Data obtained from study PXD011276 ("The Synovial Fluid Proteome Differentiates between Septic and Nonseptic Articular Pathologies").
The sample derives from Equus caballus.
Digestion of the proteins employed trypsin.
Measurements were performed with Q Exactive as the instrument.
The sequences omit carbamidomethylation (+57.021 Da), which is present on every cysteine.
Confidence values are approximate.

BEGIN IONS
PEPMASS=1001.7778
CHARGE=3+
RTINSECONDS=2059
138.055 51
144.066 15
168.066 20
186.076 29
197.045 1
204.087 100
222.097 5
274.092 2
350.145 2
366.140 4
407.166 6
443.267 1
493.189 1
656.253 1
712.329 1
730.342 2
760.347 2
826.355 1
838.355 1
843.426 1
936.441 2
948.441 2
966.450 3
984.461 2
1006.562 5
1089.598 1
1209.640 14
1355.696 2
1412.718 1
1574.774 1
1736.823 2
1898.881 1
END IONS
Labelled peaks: no assignments
Rank 1: no confident match